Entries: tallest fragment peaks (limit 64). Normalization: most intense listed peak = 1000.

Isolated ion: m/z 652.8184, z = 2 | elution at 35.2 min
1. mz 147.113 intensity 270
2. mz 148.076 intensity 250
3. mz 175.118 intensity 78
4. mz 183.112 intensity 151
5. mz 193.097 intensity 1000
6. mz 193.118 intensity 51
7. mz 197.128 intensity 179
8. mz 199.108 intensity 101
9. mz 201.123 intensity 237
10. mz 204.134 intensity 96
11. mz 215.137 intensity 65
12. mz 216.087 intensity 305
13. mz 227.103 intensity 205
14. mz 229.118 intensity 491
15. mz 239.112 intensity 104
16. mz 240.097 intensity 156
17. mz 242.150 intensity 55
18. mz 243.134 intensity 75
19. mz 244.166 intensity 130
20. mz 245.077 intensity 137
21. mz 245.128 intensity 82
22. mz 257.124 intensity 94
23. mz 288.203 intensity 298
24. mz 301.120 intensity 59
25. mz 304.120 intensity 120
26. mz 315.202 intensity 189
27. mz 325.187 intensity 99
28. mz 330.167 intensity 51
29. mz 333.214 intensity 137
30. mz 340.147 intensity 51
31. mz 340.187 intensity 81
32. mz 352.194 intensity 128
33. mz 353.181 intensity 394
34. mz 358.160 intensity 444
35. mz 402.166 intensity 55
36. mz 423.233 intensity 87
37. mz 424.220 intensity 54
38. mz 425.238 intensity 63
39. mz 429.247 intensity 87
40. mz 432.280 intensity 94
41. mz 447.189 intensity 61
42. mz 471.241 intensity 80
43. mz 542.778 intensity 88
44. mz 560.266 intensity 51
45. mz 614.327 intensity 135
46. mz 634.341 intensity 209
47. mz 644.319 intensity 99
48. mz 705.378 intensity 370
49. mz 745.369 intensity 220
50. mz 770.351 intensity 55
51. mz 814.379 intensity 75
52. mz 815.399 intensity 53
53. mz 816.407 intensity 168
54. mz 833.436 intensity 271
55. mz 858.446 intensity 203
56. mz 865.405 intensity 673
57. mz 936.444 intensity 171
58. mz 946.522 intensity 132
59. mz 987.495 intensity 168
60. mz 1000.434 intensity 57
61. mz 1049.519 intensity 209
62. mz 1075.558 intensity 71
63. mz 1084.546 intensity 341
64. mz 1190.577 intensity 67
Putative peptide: [Carbamidomethyl]-YPEIMNANPAK
How sure: 85%
Lower-ranked matches: none
Modified residues: carbamidomethylation on the N-terminus
Mass error: -0.6 ppm
Backbone bonds with an ion: 8 of 10
Protein match: Secretogranin-2 (SCG2, P20616)
Protein's organism: Bos taurus
Residues the ladder does not order: N6-A7, P9-A10
Fragment matches: 147.113 y_1; 193.097 a_1; 201.123 y_2-NH3; 315.202 y_3; 340.187 int PEI; 429.247 y_4; 447.189 b_3; 542.778 y_10^2; 614.327 y_6; 745.369 y_7; 858.446 y_8; 987.495 y_9; 1084.546 y_10

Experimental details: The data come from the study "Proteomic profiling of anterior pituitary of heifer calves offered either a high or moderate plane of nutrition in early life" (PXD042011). Sample: Bos taurus. Recorded for this sample: material: anterior pituitary; time: 21 weeks of age. Protein cleavage by trypsin. Spectra were recorded on Q Exactive HF using HCD fragmentation.